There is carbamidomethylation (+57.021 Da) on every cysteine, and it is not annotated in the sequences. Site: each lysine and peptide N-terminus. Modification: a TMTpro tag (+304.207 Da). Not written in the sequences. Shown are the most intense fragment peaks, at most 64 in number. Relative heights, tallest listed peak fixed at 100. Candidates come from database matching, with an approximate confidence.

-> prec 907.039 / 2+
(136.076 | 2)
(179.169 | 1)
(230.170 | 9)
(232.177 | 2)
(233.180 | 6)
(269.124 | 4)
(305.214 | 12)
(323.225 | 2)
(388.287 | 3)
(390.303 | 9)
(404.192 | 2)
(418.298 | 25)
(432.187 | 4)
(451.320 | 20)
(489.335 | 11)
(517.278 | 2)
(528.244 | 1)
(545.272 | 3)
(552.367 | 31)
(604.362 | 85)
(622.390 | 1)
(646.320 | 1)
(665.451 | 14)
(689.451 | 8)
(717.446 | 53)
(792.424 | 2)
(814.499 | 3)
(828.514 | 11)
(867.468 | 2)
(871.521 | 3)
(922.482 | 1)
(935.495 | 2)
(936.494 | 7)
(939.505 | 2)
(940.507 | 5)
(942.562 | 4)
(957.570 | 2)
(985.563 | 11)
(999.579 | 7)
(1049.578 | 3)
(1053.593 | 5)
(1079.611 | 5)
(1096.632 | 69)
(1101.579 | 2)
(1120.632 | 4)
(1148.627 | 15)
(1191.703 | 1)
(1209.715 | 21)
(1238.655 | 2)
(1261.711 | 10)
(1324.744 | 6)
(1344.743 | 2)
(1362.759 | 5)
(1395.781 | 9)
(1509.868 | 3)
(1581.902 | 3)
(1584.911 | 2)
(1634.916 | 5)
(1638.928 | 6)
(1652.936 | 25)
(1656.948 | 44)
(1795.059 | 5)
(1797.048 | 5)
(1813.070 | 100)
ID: LADLPGNYITK (confidence 0.99)
Monoisotopic mass: 1812.0642 Da
Backbone bonds with an ion: 10 of 10
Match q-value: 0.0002
Residues the ladder does not order: none
Annotation:
(136.076 | 2) = immonium Y
(179.169 | 1) = ?
(230.170 | 9) = ?
(232.177 | 2) = ?
(233.180 | 6) = ?
(269.124 | 4) = internal PGN
(305.214 | 12) = whole tag
(323.225 | 2) = ?
(388.287 | 3) = ?
(390.303 | 9) = a1+
(404.192 | 2) = ?
(418.298 | 25) = b1+
(432.187 | 4) = internal PGNY
(451.320 | 20) = y1+
(489.335 | 11) = b2+
(517.278 | 2) = ?
(528.244 | 1) = ?
(545.272 | 3) = internal PGNYI
(552.367 | 31) = y2+
(604.362 | 85) = b3+
(622.390 | 1) = ?
(646.320 | 1) = internal PGNYIT
(665.451 | 14) = y3+
(689.451 | 8) = a4+
(717.446 | 53) = b4+
(792.424 | 2) = ?
(814.499 | 3) = b5+
(828.514 | 11) = y4+
(867.468 | 2) = ?
(871.521 | 3) = b6+
(922.482 | 1) = ?
(935.495 | 2) = ?
(936.494 | 7) = ?
(939.505 | 2) = ?
(940.507 | 5) = ?
(942.562 | 4) = y5+
(957.570 | 2) = a7+
(985.563 | 11) = b7+
(999.579 | 7) = y6+
(1049.578 | 3) = ?
(1053.593 | 5) = ?
(1079.611 | 5) = y7-NH3+
(1096.632 | 69) = y7+
(1101.579 | 2) = ?
(1120.632 | 4) = a8+
(1148.627 | 15) = b8+
(1191.703 | 1) = y8-H2O+
(1209.715 | 21) = y8+
(1238.655 | 2) = ?
(1261.711 | 10) = b9+
(1324.744 | 6) = y9+
(1344.743 | 2) = b10-H2O+
(1362.759 | 5) = b10+
(1395.781 | 9) = y10+
(1509.868 | 3) = ?
(1581.902 | 3) = ?
(1584.911 | 2) = ?
(1634.916 | 5) = ?
(1638.928 | 6) = ?
(1652.936 | 25) = ?
(1656.948 | 44) = ?
(1795.059 | 5) = ?
(1797.048 | 5) = ?
(1813.070 | 100) = prec+

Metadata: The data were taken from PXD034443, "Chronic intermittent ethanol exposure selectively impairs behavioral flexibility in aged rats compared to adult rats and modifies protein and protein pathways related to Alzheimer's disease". The sample was prepared from Rattus norvegicus. Peptides were generated by digestion with trypsin. The instrument in this experiment was Q Exactive HF.